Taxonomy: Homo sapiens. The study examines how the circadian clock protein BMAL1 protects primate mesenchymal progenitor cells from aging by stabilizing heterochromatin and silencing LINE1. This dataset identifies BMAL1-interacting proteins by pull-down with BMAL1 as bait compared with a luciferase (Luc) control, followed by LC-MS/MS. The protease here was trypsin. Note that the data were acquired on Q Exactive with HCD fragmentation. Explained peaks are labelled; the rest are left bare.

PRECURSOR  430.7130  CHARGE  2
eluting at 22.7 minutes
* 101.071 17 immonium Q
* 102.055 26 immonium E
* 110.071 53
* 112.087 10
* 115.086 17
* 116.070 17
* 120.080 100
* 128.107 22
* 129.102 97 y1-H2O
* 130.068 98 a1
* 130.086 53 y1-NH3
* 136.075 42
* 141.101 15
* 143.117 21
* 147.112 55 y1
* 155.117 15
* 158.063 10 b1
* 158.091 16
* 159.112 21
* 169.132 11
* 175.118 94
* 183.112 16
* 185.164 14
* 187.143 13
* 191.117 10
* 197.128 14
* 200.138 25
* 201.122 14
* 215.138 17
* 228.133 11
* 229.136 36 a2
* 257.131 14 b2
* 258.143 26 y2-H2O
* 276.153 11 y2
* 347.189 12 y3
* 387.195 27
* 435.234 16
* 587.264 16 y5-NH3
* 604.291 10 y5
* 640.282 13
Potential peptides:
1. (+26.02)-MVQEAEK | 0.85
Calculated monoisotopic mass: 859.4110 Da; Share of listed intensity explained: 43%; Bonds covered: 5 of 6; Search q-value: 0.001; Neutral mass: 859.411 Da; Order taken from the database: Q3-E4